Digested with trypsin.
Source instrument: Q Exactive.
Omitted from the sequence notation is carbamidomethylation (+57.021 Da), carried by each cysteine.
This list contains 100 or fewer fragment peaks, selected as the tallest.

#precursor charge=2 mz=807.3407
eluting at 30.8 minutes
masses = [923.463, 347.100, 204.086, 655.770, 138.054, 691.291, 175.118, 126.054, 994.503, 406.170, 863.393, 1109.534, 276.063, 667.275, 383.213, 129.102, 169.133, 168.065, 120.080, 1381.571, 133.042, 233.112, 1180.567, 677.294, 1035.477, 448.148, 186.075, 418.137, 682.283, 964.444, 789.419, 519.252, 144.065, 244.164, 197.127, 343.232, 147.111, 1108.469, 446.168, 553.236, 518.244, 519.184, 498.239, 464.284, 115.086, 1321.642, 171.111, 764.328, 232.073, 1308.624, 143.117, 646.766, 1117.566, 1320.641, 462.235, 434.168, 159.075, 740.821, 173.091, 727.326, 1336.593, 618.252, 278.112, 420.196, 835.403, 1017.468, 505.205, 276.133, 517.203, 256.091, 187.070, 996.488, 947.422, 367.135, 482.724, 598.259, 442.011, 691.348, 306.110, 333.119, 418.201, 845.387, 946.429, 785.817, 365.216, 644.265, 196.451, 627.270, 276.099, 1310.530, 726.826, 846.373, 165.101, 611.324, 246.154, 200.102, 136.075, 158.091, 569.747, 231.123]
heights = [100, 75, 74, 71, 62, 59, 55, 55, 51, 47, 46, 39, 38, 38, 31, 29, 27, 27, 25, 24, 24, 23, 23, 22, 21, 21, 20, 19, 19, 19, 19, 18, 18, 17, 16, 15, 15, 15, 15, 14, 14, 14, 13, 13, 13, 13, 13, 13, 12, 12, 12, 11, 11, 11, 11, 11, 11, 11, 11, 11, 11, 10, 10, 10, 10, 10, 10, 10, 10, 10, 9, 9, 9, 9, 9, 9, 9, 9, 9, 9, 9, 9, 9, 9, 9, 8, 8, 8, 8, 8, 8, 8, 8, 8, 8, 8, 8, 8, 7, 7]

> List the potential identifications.
GDKHDNPVTACDAVD
P(correct): 90%
Next best: none

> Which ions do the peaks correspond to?
233.112 y2+, 553.236 b5+, 667.275 b6+, 764.328 b7+, 863.393 b8+, 964.444 b9+, 482.724 b9++, 1035.477 b10+, 518.244 b10++, 598.259 b11++, 1310.530 b12+, 655.770 b12++, 1381.571 b13+, 691.291 b13++, 740.821 b14++, 420.196 b4-H2O+, 845.387 b8-H2O+, 846.373 b8-NH3+, 946.429 b9-H2O+, 1017.468 b10-H2O+, 646.766 b12-H2O++, 682.283 b13-H2O++, 835.403 a8+, 333.119 internal TAC, 347.100 internal ACD, 367.135 internal HDN, 418.137 internal ACDA, 446.168 internal CDAV, 448.148 internal TACD, 644.265 internal PVTACD, 133.042 imm(C(cam))

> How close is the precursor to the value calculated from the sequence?
Against the calculated m/z of 807.3467, the error is -7.4 ppm.

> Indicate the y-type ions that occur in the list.
y2.

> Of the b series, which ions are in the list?
b5, b6, b7, b8, b9, b10, b11, b12, b13 and b14.